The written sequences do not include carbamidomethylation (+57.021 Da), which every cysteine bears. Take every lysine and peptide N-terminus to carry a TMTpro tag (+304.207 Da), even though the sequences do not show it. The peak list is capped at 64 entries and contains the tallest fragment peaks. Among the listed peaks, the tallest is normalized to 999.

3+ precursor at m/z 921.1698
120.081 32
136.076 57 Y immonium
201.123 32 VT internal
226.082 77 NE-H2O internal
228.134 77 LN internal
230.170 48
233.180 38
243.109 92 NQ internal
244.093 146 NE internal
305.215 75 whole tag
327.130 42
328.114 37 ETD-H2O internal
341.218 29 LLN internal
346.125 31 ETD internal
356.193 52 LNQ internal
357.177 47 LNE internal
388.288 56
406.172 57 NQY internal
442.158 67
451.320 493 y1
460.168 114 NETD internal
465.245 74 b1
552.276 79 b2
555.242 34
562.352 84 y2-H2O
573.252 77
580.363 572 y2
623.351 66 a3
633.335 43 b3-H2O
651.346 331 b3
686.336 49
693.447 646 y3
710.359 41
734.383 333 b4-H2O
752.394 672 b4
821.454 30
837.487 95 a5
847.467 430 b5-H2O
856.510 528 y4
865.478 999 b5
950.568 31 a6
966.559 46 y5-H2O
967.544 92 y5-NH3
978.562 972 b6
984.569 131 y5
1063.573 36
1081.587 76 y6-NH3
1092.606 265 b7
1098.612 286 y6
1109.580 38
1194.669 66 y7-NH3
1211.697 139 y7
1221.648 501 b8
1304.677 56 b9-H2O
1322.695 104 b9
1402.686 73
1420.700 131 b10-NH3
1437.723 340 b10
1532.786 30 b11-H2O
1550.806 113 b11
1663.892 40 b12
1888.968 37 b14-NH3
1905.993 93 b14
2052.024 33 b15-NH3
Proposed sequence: CSVTLLNETDILNQYLEK
Conf.: 99%
Modified residues: only the fixed ones | Chemical formula: C109[13C]14H203N25[15N]4O39S | Calculated mass: 2760.4865 Da | Error: +0.4 ppm | Share of listed intensity explained: 94% | Cleavages seen: 17 of 17 | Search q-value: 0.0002 | Taxon: Rattus norvegicus | Measured neutral mass: 2760.488 Da | Stretches of unproven order: none

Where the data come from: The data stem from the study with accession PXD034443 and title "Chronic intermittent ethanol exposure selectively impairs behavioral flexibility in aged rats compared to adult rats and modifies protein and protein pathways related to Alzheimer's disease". The sample comes from Rattus norvegicus. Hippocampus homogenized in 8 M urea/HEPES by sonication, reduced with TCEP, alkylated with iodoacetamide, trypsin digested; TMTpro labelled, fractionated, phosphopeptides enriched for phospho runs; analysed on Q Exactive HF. Sample details: material: hippocampus; time: aged (70 weeks old at start); tmt mix: ethanol gavage and water gavage rats; fraction: 4. Proteolysis: trypsin. Spectra were acquired on Q Exactive HF.